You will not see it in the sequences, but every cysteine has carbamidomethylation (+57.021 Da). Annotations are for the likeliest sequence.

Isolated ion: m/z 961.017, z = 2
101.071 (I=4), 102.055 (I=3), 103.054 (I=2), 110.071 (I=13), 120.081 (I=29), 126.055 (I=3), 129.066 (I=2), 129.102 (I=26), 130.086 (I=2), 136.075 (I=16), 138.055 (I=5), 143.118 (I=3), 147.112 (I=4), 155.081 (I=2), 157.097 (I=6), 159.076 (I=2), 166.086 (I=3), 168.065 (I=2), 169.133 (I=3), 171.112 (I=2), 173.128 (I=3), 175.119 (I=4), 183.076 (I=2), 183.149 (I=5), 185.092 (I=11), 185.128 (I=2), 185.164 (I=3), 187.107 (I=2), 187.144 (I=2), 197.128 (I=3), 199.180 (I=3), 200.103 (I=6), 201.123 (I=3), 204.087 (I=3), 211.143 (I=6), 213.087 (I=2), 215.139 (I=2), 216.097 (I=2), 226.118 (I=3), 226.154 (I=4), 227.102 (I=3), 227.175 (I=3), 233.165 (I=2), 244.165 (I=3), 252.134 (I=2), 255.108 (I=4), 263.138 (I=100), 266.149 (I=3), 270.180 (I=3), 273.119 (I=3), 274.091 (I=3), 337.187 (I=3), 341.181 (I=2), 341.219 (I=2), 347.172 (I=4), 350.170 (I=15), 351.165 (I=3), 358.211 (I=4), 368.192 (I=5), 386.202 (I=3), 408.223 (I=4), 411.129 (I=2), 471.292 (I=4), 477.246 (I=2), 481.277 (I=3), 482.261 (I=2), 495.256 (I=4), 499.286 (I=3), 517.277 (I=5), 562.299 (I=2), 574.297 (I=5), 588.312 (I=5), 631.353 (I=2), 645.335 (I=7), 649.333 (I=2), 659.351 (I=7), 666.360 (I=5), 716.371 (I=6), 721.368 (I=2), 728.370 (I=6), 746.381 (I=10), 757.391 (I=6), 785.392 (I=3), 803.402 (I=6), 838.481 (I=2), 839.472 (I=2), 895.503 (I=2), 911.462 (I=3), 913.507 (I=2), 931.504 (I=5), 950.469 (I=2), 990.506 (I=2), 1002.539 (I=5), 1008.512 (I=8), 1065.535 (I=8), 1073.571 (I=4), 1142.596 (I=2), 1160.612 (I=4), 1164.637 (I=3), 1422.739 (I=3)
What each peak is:
mz,ion
166.09,y1
263.14,y2
350.17,y3
757.39,y8
911.46,y10
1008.51,y11
1065.54,y12
1422.74,y15
227.18,b2
341.22,b3
499.29,b5
913.51,b9
1164.64,b12
990.51,y11-H2O
481.28,b5-H2O
482.26,b5-NH3
838.48,b8-H2O
839.47,b8-NH3
895.50,b9-H2O
199.18,a2
471.29,a5
252.13,int GPP
255.11,int NGT-H2O
266.15,int PPA
273.12,int NGT
337.19,int PPAA
358.21,int PLF
386.20,int LNGT
408.22,int PPAAA
495.26,int PPAAAS
517.28,int PPGPPA
120.08,F immonium
Likeliest peptide: LLNGTPLFGPPGPPAAASPF
Chance of being right: 99%
Molecular formula: C92H137N21O24; Backbone bonds with an ion: 10 of 19; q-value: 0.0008; Protein match: Inter-alpha-trypsin inhibitor heavy chain H4 (ITIH4, Q3T052); Protein positions: 644-663; Species: Bos taurus

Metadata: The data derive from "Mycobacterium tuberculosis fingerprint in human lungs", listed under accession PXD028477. Species in the dataset: Homo sapiens and Mycobacterium tuberculosis H37Rv. Sample details: material: exhaled breath condensate; extract: total protein, trypsin digest. Enzymatic digestion was performed using trypsin. The instrument was Q Exactive HF-X.